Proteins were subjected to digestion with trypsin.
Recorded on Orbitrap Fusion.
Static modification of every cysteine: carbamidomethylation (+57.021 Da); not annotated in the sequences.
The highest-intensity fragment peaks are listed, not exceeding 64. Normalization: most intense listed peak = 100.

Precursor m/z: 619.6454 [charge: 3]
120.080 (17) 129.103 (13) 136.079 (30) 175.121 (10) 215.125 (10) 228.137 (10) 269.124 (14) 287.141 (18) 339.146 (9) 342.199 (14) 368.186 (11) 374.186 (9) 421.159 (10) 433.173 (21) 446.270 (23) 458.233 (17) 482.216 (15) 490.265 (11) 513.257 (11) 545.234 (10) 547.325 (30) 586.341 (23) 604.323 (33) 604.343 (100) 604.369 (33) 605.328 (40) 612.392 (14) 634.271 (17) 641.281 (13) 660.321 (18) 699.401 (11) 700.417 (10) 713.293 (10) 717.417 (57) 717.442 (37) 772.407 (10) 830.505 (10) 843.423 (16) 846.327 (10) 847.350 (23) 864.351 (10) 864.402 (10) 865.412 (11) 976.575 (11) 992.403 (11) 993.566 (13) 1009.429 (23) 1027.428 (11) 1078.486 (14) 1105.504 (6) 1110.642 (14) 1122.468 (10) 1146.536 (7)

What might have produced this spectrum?
ANTVYEGEYLLGTSIAR - firm

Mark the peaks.
175.121 is y1; 446.270 is y4; 547.325 is y5; 604.343 is y6; 717.417 is y7; 830.505 is y8; 993.566 is y9; 287.141 is b3; 1027.428 is b9; 215.125 is y4-NH3²⁺; 586.341 is y6-H2O; 699.401 is y7-H2O; 269.124 is b3-H2O; 368.186 is b4-H2O; 847.350 is b8-NH3; 1009.429 is b9-H2O

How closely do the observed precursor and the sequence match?
The error is -9.3 ppm relative to the theoretical m/z of 619.6511.

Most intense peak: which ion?
Ion: y6. m/z: 604.343. Corresponds to the last 6 residues (GTSIAR), charge 1+.

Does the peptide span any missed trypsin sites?
No.

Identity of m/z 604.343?
The ion at m/z 604.343 is y6, corresponding to the last 6 residues (GTSIAR), charge 1+.